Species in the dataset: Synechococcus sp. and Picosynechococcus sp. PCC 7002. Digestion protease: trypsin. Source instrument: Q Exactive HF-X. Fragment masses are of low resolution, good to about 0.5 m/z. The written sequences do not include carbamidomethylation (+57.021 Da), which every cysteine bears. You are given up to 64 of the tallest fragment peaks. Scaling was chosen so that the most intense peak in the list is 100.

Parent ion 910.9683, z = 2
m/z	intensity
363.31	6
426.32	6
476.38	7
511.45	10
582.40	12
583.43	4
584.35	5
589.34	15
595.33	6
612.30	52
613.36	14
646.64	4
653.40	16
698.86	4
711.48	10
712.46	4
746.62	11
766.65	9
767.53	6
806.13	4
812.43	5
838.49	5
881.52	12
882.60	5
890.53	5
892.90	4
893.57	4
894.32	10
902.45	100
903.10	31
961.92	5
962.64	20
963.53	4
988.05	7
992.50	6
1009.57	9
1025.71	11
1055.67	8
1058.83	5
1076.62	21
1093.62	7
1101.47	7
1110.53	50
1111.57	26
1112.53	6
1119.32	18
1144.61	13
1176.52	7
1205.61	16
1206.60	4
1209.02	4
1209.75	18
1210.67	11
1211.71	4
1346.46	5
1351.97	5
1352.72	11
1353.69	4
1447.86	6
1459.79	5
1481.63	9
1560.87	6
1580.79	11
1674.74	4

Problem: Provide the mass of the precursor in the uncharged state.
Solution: 1819.922 Da, which is the difference m/z − 1.00728 multiplied by 2.

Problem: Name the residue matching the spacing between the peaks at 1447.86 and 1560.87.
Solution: The peaks are 113.01 apart, matching leucine or isoleucine (L/I) with residue mass 113.08.

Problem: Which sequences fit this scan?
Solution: (pyro)-QVTNWVTQDIAAHLNK (prob. 99%)

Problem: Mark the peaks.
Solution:
426.32: b4
511.45: y4
582.40: y5
583.43: y5 isotope
584.35: a5
595.33: b5-17
612.30: b5
613.36: b5 isotope
653.40: y6
711.48: b6
712.46: b6 isotope
746.62: y13-18^2
766.65: y7
767.53: y7 isotope
806.13: y14^2
812.43: b7
881.52: y8
882.60: y8 isotope
992.50: y9-17
1009.57: y9
1055.67: b9
1093.62: y10-17
1110.53: y10
1111.57: y10 isotope
1209.75: y11
1210.67: y11 isotope
1447.86: b13
1560.87: b14
1674.74: b15